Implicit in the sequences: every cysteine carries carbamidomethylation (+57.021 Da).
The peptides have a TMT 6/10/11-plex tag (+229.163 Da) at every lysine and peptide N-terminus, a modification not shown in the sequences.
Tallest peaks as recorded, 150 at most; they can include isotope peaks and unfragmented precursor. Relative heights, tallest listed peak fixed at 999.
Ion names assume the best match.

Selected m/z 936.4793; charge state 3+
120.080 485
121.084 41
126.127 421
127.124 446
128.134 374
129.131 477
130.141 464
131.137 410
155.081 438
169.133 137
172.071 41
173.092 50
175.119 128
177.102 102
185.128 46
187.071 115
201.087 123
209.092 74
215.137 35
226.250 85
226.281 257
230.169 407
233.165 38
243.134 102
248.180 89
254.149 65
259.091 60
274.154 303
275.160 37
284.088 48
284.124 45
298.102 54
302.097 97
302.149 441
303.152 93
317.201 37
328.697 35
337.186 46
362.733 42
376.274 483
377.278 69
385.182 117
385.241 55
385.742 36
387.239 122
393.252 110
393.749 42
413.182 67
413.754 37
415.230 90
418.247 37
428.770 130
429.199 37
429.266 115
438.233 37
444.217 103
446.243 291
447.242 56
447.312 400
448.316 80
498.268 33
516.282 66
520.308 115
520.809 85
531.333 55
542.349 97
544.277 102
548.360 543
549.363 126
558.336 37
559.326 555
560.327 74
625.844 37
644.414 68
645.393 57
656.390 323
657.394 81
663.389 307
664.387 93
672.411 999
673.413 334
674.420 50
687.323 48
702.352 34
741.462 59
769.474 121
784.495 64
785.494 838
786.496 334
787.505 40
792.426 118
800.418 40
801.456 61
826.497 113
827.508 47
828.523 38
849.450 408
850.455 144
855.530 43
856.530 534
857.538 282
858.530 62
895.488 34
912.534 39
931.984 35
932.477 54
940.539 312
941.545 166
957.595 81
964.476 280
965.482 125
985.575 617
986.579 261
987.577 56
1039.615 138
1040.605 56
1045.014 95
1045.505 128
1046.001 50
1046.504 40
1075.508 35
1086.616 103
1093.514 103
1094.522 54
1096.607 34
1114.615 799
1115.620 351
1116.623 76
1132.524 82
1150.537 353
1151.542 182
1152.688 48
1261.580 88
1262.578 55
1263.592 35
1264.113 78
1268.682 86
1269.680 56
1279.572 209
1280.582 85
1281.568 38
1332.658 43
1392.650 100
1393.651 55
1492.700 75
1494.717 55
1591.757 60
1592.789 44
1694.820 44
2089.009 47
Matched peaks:
mz,ion
376.274,y1
447.312,y2
548.360,y3
663.389,y4
792.426,y5
849.450,y6
964.476,y7
1093.514,y8
1150.537,y9
1279.572,y10
317.201,b1
446.243,b2
559.326,b3
672.411,b4
785.494,b5
856.530,b6
985.575,b7
1114.615,b8
1268.682,b10
1075.508,y8-H2O
1132.524,y9-H2O
1261.580,y10-H2O
1096.607,b8-H2O
418.247,a2
531.333,a3
644.414,a4
1086.616,a8
155.081,internal PG
173.092,internal TA
185.128,internal LA
187.071,internal EG
201.087,internal AE
215.137,internal EL-CO
243.134,internal EL
259.091,internal EE
284.088,internal GED-H2O
284.124,internal EPG
302.097,internal GED
302.149,internal PGF
415.230,internal PGFL
429.199,internal LEGE
544.277,internal PGFLE
120.080,Imm-F
230.169,tag ion
126.127,reporter ion
127.124,reporter ion
128.134,reporter ion
129.131,reporter ion
130.141,reporter ion
131.137,reporter ion
121.084,Imm-F 13C
303.152,internal PGF 13C
377.278,y1 13C
447.242,b2 13C
448.316,y2 13C
549.363,y3 13C
560.327,b3 13C
664.387,y4 13C
673.413,b4 13C
674.420,b4 13C2
786.496,b5 13C
787.505,b5 13C2
850.455,y6 13C
857.538,b6 13C
965.482,y7 13C
986.579,b7 13C
987.577,b7 13C2
1094.522,y8 13C
1115.620,b8 13C
1116.623,b8 13C2
1151.542,y9 13C
1262.578,y10-H2O 13C
1269.680,b10 13C
1280.582,y10 13C
Likeliest peptide: SELLLAEEPGFLEGEDGEDTAK, probability 99%
Modifications: only the fixed ones
Bonds covered: 19 of 21
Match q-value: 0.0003
Organism: Homo sapiens
Observed mass: 2806.416 Da

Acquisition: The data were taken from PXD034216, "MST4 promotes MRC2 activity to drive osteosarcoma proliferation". Organism of origin: Homo sapiens. Conditions of this sample: strain: SaOS-2; material: osteosarcoma cells; tmt mix: MST4 overexpression and empty vector control, three replicates each. Protease for the digest: trypsin. Fragment spectra were generated by HCD and measured on Orbitrap Fusion.